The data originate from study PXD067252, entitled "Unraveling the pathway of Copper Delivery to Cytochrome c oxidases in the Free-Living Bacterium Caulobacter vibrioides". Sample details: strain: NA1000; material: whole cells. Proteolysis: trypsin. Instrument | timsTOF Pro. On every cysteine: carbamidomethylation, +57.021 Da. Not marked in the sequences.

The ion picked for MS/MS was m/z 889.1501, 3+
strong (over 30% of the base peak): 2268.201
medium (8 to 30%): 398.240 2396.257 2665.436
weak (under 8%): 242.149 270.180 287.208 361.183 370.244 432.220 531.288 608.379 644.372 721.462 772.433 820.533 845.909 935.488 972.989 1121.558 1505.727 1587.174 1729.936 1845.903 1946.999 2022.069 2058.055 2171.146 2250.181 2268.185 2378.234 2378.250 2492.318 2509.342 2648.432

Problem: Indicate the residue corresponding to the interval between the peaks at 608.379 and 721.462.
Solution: The separation is 113.083, consistent with leucine or isoleucine (L/I) at residue mass 113.084.

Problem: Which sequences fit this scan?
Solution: GVLQPILVRPSPDTAGEYQIVAGER
Probability: 0.99

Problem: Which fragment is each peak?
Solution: 242.149 LQ internal, 270.180 b3, 361.183 y3, 370.244 a4, 398.240 b4, 432.220 y4, 531.288 y5, 608.379 b6, 644.372 y6, 721.462 b7, 772.433 y7, 820.533 b8, 935.488 y8, 972.989 y18++, 1121.558 y10, 1505.727 y14, 1845.903 y17, 2022.069 b19, 2058.055 y19, 2171.146 y20, 2250.181 y21-H2O, 2268.201 y21, 2378.250 y22-H2O, 2396.257 y22, 2492.318 y23-NH3, 2509.342 y23, 2665.436 precursor

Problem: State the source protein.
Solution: Chromosome-partitioning protein ParB (parB, B8GW30), residues 79 to 103.

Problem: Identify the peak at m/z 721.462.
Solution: mz=721.462; ion=b7; description=the first 7 residues (GVLQPIL), charge 1+